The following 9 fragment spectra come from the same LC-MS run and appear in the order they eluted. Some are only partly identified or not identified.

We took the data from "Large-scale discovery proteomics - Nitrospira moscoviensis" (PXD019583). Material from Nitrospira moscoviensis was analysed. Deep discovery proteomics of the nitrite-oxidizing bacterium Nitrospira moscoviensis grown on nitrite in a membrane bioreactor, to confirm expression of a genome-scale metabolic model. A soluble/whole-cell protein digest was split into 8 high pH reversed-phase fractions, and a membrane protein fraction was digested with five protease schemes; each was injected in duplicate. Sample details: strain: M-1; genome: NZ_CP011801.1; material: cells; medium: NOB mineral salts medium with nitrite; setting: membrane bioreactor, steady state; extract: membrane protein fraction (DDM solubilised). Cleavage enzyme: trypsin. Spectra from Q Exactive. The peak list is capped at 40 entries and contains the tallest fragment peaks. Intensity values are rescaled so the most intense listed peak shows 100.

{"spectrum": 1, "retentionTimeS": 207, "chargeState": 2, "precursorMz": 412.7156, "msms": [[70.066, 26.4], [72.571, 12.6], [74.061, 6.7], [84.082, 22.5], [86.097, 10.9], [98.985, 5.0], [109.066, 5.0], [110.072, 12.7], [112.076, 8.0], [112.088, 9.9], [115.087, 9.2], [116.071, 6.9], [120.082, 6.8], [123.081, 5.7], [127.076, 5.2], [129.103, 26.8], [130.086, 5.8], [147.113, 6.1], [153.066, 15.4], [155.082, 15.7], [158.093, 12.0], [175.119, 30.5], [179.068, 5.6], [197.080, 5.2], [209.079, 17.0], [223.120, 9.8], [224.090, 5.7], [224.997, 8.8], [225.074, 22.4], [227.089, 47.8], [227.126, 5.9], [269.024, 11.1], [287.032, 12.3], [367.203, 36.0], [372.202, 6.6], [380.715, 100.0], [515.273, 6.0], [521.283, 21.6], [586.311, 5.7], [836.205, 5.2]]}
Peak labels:
  175.119 y1
  521.283 y5
  158.093 y1-NH3
  515.273 b5-CH4SO
  586.311 b6-CH4SO
  380.715 parent-CH4SO++
  112.088 imm(R-NH3)
  120.082 imm(F)
Ranked matches:
- M[Oxidation]RGAFAR [strong, 90%]

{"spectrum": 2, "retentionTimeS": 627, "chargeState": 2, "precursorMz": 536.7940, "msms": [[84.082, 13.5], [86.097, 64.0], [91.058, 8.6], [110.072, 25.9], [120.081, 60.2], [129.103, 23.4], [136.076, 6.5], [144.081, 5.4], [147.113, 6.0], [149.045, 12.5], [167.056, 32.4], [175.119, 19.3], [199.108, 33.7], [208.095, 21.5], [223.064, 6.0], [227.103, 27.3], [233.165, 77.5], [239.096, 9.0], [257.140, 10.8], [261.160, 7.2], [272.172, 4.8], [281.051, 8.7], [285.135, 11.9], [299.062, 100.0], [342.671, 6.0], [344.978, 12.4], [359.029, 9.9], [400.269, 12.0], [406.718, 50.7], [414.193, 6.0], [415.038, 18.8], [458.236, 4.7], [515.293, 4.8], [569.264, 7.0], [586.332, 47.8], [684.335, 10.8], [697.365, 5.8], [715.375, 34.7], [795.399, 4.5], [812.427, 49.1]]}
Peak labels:
  147.113 y1
  400.269 y3
  515.293 y4
  586.332 y5
  715.375 y6
  812.427 y7
  406.718 y7++
  261.160 b2
  129.103 y1-H2O
  697.365 y6-H2O
  795.399 y7-NH3
  233.165 a2
  199.108 int. PE-CO
  227.103 int. PE
  84.082 imm(K-NH3)
  86.097 imm(L/I)
  120.081 imm(F)
Ranked matches:
- FIPEADRPK [very strong, 99%]

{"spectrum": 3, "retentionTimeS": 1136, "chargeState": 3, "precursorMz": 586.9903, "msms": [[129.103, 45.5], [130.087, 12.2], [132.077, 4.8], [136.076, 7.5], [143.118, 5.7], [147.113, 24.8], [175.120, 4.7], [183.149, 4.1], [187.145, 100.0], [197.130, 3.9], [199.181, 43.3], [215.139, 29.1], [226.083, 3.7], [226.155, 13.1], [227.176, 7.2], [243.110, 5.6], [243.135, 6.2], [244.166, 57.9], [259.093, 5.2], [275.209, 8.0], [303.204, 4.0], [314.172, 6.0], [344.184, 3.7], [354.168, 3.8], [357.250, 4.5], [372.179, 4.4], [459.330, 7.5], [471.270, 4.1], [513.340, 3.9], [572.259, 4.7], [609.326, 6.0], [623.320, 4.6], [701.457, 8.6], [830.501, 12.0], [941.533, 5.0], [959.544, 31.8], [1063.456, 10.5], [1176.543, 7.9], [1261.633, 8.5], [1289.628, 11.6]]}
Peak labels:
  147.113 y1
  244.166 y2
  357.250 y3
  227.176 b2
  1289.628 b11
  129.103 y1-H2O
  130.087 y1-NH3
  226.155 y2-H2O
  199.181 a2
  1261.633 a11
  136.076 imm(Y)
Ranked matches:
- LINQSQGYRNDILPK [strong, 90%]
Another precursor seems to contribute: TLEELEALKK/2 at m/z 587.34, with b2 215.139, y2 275.209, b3 344.184, y4 459.330, y6 701.457, y7 830.501, y8 959.544

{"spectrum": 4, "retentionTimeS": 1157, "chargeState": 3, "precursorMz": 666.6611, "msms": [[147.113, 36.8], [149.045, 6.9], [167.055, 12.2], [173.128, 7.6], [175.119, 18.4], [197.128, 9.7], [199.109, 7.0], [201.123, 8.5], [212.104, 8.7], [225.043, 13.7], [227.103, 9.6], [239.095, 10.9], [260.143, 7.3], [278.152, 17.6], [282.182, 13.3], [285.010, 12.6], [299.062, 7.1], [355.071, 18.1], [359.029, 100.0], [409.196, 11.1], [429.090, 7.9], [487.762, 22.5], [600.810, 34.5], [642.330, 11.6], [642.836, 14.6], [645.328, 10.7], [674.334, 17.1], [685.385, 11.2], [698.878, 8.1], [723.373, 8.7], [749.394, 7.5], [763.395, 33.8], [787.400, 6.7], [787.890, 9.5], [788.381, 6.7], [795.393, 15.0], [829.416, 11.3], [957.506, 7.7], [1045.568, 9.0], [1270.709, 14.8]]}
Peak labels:
  147.113 y1
  278.152 y2
  409.196 y3
  487.762 b8++
  600.810 b10++
  674.334 b11++
  795.393 b13++
  260.143 y2-H2O
  957.506 b8-NH3
  645.328 parent-CH4SO+++
Ranked matches:
- RLREQGYAPEM[Oxidation]IEMMK [strong, 90%]

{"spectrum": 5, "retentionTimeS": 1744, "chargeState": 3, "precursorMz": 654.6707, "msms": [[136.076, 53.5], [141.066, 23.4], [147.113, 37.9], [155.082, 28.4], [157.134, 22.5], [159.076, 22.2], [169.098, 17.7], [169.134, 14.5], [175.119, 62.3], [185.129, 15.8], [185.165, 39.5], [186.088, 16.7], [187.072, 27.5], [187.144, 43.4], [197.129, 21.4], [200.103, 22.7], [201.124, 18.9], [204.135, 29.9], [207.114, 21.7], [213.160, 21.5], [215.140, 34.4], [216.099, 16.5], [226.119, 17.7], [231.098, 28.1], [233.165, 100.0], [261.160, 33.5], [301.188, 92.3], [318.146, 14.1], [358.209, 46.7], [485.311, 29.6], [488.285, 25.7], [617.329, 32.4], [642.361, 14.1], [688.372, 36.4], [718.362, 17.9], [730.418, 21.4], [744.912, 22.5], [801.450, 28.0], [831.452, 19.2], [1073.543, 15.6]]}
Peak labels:
  175.119 y1
  688.372 y12++
  744.912 y13++
  187.072 b2
  358.209 y3-NH3
  159.076 a2
Ranked matches:
- ADASEIFELETAGRPSLR [weak, 60%]
- anything else [weak, 40%]

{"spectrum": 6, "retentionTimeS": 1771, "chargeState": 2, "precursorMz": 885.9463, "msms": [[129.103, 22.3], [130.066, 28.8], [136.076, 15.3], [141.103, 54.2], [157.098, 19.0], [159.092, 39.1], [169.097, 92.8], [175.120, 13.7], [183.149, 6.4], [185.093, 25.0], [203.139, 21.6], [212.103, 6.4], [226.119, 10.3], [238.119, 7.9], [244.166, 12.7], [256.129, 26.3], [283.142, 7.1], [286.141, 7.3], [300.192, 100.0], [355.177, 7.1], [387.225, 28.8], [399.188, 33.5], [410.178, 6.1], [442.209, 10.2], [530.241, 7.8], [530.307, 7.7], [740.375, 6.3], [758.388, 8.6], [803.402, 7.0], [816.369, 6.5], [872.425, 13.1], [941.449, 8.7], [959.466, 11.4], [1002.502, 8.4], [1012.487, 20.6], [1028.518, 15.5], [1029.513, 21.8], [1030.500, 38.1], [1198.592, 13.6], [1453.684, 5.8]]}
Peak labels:
  203.139 y2
  300.192 y3
  387.225 y4
  758.388 b7
  872.425 b8
  959.466 b9
  1030.500 b10
  1198.592 b12
  740.375 b7-H2O
  941.449 b9-H2O
  1012.487 b10-H2O
  1453.684 b14-H2O
  1002.502 a10
  238.119 int. SAP-H2O
  256.129 int. SAP
  355.177 int. PAW
  410.178 int. GTHN
  442.209 int. PAWS
  159.092 imm(W)
Ranked matches:
- ITFTGTHNSAPAWSPAL [very strong, 99%]
Another precursor seems to contribute: DGIFM[Oxidation]SWKDQQSALPQSADNQLR/3 at m/z 884.42, with y1 175.120, b3 286.141, y4 530.307, y7 803.402, y9 1028.518

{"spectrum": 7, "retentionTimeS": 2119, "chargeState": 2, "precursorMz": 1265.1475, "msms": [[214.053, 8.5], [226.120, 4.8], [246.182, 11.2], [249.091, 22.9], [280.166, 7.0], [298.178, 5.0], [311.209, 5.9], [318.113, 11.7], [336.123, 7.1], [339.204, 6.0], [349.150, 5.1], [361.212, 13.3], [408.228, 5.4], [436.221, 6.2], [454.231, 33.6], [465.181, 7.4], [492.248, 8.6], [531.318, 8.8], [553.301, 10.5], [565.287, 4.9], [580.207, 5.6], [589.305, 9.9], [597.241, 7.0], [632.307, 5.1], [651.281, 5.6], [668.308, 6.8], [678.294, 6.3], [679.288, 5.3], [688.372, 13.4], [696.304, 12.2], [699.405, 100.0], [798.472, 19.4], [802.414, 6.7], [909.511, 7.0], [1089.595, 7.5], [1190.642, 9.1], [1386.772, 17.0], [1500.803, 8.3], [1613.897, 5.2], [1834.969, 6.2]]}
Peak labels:
  246.182 y2
  361.212 y3
  531.318 y5
  699.405 y7
  798.472 y8
  1089.595 y10
  1190.642 y11
  1386.772 y13
  1500.803 y14
  1613.897 y15
  249.091 b2
  336.123 b3
  597.241 b5
  696.304 b6
  909.511 y9-NH3
  318.113 b3-H2O
  465.181 b4-H2O
  580.207 b5-NH3
  632.307 b6-CH4SO
  678.294 b6-H2O
  668.308 a6
  226.120 int. PAG
  280.166 int. PVT-H2O
  298.178 int. PVT
  339.204 int. PAGI
  349.150 int. SFN
  454.231 int. PAGID
  492.248 int. VTYQ
  553.301 int. PAGIDV
  688.372 int. PVTYQV
Ranked matches:
- TM[Oxidation]SFNVGYINPVTYQVPAGIDVK [very strong, 99%]

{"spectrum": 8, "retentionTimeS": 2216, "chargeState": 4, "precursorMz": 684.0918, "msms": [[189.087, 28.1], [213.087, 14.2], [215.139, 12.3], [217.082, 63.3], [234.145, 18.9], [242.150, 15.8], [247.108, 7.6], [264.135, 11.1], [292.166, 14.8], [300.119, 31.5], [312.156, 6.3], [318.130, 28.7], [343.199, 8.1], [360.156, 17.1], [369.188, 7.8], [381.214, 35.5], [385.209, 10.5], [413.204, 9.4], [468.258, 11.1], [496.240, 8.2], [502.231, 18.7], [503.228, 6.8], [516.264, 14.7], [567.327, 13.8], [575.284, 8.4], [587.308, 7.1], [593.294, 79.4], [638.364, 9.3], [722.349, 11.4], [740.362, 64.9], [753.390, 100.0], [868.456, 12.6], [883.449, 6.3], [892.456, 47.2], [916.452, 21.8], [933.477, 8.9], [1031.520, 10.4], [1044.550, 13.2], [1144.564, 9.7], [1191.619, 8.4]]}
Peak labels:
  234.145 y2
  381.214 y3
  496.240 y4
  593.294 y5
  740.362 y6
  868.456 y7
  1031.520 y8
  516.264 y8++
  892.456 y15++
  217.082 b2
  318.130 b3
  575.284 y5-H2O
  883.449 y15-H2O++
  300.119 b3-H2O
  413.204 b4-H2O
  189.087 a2
  213.087 int. DP
  215.139 int. TL
  242.150 int. LQ
  292.166 int. YK
  343.199 int. TLQ
  360.156 int. FPD
  369.188 int. DPR
  385.209 int. DVVA
  468.258 int. PRDV
  567.327 int. PRDVV
  638.364 int. PRDVVA
Ranked matches:
- TDTLQYLDPRDVVADYKFPDFSK [very strong, 99%]

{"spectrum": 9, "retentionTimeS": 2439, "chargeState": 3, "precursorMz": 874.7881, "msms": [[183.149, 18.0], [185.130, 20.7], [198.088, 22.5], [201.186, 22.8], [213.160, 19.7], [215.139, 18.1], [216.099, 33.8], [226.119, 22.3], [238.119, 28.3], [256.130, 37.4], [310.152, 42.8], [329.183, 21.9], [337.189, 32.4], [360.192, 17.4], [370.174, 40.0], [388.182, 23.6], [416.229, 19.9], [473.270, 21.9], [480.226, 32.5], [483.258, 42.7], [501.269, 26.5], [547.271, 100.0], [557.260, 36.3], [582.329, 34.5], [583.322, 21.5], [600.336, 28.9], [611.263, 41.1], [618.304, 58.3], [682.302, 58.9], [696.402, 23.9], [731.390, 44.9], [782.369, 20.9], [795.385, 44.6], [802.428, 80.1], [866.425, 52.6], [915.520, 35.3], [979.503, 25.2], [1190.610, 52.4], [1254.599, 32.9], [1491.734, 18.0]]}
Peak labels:
  480.226 y4
  611.263 y5
  682.302 y6
  795.385 y7
  866.425 y8
  979.503 y9
  1254.599 y12
  388.182 b4
  501.269 b5
  600.336 b6
  416.229 y4-CH4SO
  618.304 y6-CH4SO
  731.390 y7-CH4SO
  802.428 y8-CH4SO
  547.271 y10-NH3++
  1190.610 y12-CH4SO
  1491.734 y15-CH4SO
  370.174 b4-H2O
  483.258 b5-H2O
  582.329 b6-H2O
  696.402 b7-NH3
  473.270 a5
  185.130 int. IA
  198.088 int. TN-H2O
  213.160 int. LV
  215.139 int. TL
  216.099 int. TN
  238.119 int. PAS-H2O
  256.130 int. PAS
  329.183 int. NTL
  557.260 int. PASVSD
Ranked matches:
- ATNTLVLPASVSDVGSMIALAMSAM[Oxidation]R [strong, 85%]
- anything else [very weak, 15%]